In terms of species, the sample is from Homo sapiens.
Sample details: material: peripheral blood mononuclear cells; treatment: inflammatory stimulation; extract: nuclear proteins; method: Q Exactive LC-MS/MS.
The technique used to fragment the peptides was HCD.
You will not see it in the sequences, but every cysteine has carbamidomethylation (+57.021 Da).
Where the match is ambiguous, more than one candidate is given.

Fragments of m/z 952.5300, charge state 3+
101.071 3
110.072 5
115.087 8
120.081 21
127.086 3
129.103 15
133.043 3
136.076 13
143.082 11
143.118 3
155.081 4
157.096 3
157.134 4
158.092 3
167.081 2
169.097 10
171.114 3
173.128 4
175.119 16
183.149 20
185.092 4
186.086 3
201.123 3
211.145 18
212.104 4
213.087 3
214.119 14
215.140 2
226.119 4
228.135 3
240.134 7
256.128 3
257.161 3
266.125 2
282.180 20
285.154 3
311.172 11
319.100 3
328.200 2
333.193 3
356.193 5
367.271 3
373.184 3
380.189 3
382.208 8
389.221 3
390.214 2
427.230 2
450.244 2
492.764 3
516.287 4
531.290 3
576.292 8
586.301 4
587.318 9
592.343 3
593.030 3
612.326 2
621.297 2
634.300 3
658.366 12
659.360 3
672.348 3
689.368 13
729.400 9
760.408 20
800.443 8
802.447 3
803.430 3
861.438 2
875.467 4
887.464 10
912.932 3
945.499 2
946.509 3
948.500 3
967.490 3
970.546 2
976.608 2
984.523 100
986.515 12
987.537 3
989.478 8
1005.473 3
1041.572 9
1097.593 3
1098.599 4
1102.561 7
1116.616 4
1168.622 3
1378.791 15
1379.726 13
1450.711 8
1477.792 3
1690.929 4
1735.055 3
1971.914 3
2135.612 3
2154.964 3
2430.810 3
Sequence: AAAFGLSVPNVHGALAPLAIPSAAAAAAAAGR as its M+1 isotope (prob. 0.75); or AAAFGLSVPN(deam)VHGALAPLAIPSAAAAAAAAGR (prob. 0.15)
Deamidation and a 13C precursor both add about 1 Da.
Observed mass: 2854.568 Da (M+1 peak)
Assignments under the best match:
  110.072 H immonium
  115.087 a2
  120.081 F immonium
  143.082 b2
  143.118 GL-CO internal
  157.096 PS-CO internal
  158.092 y1-NH3
  167.081 PS-H2O internal
  169.097 AP internal
  171.114 GL internal
  173.128 LS-CO internal
  175.119 y1
  183.149 PL-CO internal
  185.092 PS internal
  201.123 LS internal
  211.145 PL internal
  212.104 PN internal
  214.119 b3
  256.128 PSA internal
  266.125 HGA internal
  282.180 LAP internal
  285.154 AAAA internal
  311.172 VPN internal
  389.221 AFGL internal
  492.764 y12++
  516.287 y6
  531.290 b6
  576.292 PNVHGA internal
  587.318 y7
  658.366 y8
  729.400 y9
  800.443 y10
  887.464 y11
  946.509 precursor-NH3+++
  967.490 y12-NH3
  984.523 y12
  1097.593 y13
  1098.599 y13 isotope
  1168.622 y14
  1378.791 y16
  1690.929 y20